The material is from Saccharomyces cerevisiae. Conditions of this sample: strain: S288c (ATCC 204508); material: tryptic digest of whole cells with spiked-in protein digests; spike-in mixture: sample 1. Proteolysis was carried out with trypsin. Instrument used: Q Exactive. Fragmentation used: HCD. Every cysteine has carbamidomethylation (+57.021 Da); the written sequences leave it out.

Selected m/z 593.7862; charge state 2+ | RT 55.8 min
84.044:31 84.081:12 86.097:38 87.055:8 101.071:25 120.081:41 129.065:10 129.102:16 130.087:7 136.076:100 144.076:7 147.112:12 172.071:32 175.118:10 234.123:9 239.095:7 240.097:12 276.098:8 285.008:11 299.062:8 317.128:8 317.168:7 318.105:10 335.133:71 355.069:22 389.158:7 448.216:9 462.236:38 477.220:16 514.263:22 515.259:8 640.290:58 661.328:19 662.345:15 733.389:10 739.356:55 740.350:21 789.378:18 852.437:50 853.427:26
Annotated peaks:
175.118 → y(1)
477.220 → y(4)
640.290 → y(5)
739.356 → y(6)
852.437 → y(7)
172.071 → b(2)
335.133 → b(3)
448.216 → b(4)
389.158 → y(3)-NH3
317.128 → b(3)-H2O
318.105 → b(3)-NH3
87.055 → a(1)
144.076 → a(2)
86.097 → imm L/I
136.076 → imm Y
Leading candidate: NGYLVYACAR, 99%
Calculated mass: 1185.5601 Da | Protein: NADPH-dependent 1-acyldihydroxyacetone phosphate reductase (AYR1, P40471) | Residues whose order the peaks leave open: N1-G2, A7-A9